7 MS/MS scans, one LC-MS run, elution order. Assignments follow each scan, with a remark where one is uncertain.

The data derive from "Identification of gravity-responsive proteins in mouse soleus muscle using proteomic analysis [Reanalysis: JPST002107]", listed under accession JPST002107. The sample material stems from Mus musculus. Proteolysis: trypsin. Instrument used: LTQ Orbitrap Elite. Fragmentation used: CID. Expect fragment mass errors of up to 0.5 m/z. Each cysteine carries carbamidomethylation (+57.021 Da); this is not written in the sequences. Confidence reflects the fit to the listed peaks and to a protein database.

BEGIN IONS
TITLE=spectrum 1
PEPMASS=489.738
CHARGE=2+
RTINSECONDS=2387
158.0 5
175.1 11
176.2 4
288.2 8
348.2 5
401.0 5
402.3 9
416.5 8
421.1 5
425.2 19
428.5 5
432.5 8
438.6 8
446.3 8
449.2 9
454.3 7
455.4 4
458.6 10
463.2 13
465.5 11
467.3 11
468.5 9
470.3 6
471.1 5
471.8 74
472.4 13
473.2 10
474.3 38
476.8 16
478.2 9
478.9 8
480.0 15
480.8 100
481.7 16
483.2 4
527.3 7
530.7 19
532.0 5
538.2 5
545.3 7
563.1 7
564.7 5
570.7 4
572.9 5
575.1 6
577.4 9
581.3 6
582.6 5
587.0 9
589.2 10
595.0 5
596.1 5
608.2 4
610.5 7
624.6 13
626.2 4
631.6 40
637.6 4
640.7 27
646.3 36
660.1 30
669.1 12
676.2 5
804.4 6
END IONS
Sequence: [+42.0106]-SSMTQNLR (confidence 0.70)
Interpreted peaks:
- 175.1: y1
- 288.2: y2
- 402.3: y3
- 631.6: y5
- 425.2: y7²⁺
- 348.2: b3
- 449.2: b4
- 577.4: b5
- 804.4: b7
- 480.8: precursor-H2O²⁺

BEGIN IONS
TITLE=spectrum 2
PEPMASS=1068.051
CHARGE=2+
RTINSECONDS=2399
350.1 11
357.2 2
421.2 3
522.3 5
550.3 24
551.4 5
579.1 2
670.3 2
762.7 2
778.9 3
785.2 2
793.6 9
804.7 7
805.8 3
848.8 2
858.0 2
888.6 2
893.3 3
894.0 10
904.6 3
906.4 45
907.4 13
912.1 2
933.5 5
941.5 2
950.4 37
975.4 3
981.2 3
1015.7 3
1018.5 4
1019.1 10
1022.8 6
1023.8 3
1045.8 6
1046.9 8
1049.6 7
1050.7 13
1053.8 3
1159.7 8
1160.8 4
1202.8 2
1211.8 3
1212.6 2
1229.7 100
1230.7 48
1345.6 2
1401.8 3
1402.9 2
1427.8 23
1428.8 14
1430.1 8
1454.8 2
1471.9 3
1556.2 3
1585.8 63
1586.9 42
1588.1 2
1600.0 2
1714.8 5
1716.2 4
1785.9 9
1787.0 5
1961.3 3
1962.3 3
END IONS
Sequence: VHLAEPSGDPAKECKEIVR (confidence 0.99)
Intensity explained: 70%
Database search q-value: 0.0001
Species: Mus musculus
Interpreted peaks:
- 933.5: y7
- 1229.7: y10
- 1401.8: y12
- 1585.8: y14
- 793.6: y14²⁺
- 1714.8: y15
- 858.0: y15²⁺
- 1785.9: y16
- 950.4: y17²⁺
- 350.1: b3
- 421.2: b4
- 550.3: b5
- 906.4: b9
- 1202.8: b12
- 1211.8: y10-H2O
- 1471.9: y13-NH3
- 888.6: b9-H2O
- 522.3: a5
- 975.4: a10
- 551.4: b5 13C
- 907.4: b9 13C
- 1230.7: y10 13C
- 1402.9: y12 13C
- 1586.9: y14 13C
- 1787.0: y16 13C

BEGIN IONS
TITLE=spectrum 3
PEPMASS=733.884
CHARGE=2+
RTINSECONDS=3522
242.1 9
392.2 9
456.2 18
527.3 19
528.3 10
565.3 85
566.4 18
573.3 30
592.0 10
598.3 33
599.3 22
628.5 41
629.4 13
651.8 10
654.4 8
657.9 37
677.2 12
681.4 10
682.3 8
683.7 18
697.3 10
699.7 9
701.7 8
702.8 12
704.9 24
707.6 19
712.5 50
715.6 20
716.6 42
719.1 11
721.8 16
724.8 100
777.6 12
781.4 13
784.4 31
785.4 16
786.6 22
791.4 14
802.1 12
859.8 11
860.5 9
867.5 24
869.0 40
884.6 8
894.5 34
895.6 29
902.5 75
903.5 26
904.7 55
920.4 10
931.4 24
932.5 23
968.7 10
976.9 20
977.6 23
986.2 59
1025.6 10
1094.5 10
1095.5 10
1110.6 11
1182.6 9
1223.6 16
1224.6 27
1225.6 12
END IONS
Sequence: LSRTDLTDYLNR (confidence 0.90)
Intensity explained: 28%
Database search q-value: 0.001
Species: Mus musculus
Interpreted peaks:
- 565.3: y4
- 781.4: y6
- 894.5: y7
- 1110.6: y9
- 573.3: b5
- 902.5: b8
- 884.6: b8-H2O
- 724.8: precursor-H2O²⁺
- 566.4: y4 13C
- 903.5: b8 13C

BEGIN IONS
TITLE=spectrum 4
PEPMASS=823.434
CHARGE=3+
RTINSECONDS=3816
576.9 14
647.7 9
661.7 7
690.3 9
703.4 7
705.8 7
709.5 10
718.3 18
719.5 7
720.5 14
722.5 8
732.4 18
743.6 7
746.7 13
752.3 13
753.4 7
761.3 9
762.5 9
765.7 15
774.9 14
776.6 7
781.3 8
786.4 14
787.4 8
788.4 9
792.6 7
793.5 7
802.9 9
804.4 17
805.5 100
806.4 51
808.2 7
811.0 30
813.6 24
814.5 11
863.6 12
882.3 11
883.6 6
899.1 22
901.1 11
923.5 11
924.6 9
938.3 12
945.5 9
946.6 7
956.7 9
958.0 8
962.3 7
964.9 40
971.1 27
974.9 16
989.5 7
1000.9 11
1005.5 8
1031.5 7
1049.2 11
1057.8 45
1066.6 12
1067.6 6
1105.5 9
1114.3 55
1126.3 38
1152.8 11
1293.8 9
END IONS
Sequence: LKLWMAAMQQDPVASSHKIDAK (confidence 0.99)
Intensity explained: 30%
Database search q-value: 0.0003
Species: Mus musculus
Interpreted peaks:
- 956.7: y9
- 576.9: y11²⁺
- 762.5: y14²⁺
- 863.6: y16²⁺
- 899.1: y17²⁺
- 964.9: y18²⁺
- 1057.8: y19²⁺
- 1114.3: y20²⁺
- 743.6: b6
- 945.5: b8
- 792.6: b14²⁺
- 1126.3: b20²⁺
- 781.3: y7-NH3
- 1152.8: y11 or b21-H2O²⁺
- 946.6: b8 13C

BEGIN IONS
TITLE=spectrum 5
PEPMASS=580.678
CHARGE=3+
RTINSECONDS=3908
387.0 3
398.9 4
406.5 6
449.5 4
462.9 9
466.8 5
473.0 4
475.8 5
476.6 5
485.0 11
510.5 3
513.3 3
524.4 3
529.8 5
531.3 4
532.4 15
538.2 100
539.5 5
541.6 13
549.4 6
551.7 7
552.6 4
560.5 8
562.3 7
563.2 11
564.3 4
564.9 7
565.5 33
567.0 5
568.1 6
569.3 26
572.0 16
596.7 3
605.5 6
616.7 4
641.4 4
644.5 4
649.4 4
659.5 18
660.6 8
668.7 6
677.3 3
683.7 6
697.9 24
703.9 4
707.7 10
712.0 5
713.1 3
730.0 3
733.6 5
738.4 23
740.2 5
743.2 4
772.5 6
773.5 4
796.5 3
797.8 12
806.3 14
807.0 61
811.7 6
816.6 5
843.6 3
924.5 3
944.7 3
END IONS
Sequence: KHGCTVLTALGTILKK (confidence 0.99)
Intensity explained: 35%
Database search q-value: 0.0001
Species: Mus musculus
Interpreted peaks:
- 659.5: y6
- 772.5: y7
- 843.6: y8
- 944.7: y9
- 738.4: y14²⁺
- 806.3: y15²⁺
- 538.2: y15³⁺
- 796.5: b7
- 485.0: b9²⁺
- 541.6: b10²⁺
- 797.8: b15²⁺ or y15-H2O²⁺
- 660.6: y6 13C
- 773.5: y7 13C

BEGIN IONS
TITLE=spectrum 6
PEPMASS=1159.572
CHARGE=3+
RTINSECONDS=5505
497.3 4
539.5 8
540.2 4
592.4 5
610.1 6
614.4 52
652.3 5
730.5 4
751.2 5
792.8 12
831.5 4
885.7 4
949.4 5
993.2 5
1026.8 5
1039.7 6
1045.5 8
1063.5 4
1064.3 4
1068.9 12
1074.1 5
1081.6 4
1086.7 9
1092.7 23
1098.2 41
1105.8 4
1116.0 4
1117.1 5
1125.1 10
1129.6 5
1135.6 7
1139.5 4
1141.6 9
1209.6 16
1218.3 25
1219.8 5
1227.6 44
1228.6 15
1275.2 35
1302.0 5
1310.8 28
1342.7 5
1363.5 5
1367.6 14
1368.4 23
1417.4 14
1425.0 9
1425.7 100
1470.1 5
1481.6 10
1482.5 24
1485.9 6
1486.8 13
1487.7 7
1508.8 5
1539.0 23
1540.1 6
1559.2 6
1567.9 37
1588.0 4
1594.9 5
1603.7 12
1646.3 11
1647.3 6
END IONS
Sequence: none found

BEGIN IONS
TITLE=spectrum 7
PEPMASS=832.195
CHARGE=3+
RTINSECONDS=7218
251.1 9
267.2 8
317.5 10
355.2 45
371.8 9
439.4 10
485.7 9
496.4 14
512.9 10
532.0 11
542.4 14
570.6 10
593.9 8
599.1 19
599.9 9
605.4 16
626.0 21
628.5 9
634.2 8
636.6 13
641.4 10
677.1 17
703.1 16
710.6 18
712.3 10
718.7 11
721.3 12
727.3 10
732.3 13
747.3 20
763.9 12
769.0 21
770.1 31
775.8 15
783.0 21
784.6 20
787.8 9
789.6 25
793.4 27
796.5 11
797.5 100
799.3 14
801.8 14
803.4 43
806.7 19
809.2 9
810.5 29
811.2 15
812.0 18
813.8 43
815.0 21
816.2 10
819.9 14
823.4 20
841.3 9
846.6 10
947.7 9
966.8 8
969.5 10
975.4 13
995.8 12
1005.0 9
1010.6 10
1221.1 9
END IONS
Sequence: unassigned